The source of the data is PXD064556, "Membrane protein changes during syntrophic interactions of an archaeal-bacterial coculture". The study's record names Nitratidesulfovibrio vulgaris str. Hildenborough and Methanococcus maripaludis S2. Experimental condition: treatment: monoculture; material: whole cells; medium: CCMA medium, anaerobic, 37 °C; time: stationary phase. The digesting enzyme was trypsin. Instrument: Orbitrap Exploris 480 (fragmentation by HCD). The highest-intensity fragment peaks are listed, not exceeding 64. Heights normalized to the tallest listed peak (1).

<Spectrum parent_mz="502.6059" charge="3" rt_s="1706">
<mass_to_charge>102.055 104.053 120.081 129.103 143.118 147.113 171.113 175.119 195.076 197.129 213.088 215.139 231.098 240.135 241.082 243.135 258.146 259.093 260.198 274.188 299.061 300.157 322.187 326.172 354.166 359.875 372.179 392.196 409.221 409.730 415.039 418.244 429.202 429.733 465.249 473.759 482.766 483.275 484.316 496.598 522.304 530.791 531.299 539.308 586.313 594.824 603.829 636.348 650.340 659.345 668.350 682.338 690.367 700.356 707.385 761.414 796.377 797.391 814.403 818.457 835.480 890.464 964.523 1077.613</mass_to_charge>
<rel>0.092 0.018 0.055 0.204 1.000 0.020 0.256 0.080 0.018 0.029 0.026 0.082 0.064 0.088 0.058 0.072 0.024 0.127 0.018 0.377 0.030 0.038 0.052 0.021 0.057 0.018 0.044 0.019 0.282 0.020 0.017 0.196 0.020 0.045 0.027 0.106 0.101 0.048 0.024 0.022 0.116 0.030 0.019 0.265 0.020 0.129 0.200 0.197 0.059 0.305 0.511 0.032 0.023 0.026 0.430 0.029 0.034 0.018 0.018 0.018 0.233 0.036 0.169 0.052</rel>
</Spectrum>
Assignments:
- y1 +R, 175.119
- y2 +F, 322.187
- y3 +S, 409.221
- y4 +I, 522.304
- y5 +N, 636.348
- y6 +A, 707.385
- y7 +K, 835.480
- y7 2+, 418.244
- y8 +E, 964.523
- y8 2+, 482.766
- y9 +L, 1077.613
- y9 2+, 539.308
- y10 2+ +E, 603.829
- y11 2+ +E, 668.350
- b2 +GI, 171.113
- b3 +E, 300.157
- b4 +E, 429.202
- y3-NH3, 392.196
- y7-NH3, 818.457
- y7-NH3 2+, 409.730
- y8-H2O 2+, 473.759
- y9-NH3 2+, 530.791
- y10-H2O 2+, 594.824
- y11-H2O 2+, 659.345
- a2, 143.118
- precursor-H2O 3+, 496.598
- int. IE-CO, 215.139
- int. EE-CO, 231.098
- int. EK-H2O, 240.135
- int. EE-H2O, 241.082
- int. IE, 243.135
- int. EK, 258.146
- int. EE, 259.093
- int. IEE-H2O, 354.166
- int. IEE, 372.179
- E immonium, 102.055
- F immonium, 120.081
Likeliest peptide: GIEELEKANISFR - 99%
Formula: C66H108N18O22
Calculated monoisotopic mass: 1504.7886 Da
Error: +4.9 ppm
Intensity explained: 82%
Backbone bonds with an ion: 11 of 12
Protein: Global nitrogen regulator NrpR (nrpR, Q6LZL7)
Taxon: Methanococcus maripaludis